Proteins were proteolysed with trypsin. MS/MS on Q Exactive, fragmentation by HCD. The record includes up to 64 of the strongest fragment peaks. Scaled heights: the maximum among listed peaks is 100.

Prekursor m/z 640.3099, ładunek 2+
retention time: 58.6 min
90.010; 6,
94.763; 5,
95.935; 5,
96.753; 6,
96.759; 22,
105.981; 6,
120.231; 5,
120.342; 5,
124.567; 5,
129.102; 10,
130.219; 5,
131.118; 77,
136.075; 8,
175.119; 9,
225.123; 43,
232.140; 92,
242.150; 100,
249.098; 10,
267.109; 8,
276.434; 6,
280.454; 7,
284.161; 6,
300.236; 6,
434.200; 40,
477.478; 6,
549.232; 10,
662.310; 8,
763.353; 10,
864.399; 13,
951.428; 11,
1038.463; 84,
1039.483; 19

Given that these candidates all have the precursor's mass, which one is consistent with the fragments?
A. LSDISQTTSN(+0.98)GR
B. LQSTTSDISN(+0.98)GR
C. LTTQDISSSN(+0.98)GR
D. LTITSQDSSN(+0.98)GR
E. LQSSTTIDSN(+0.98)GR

It is E, LQSSTTIDSN(+0.98)GR.

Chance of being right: 99%
Peak identities: y1+ +R at 175.119 | y2+ +G at 232.140 | y4+ +SN(+0.98) at 434.200 | y5+ +D at 549.232 | y6+ +I at 662.310 | y7+ +T at 763.353 | y8+ +T at 864.399 | y9+ +S at 951.428 | y10+ +S at 1038.463 | b2+ +LQ at 242.150 | b2-NH3+ at 225.123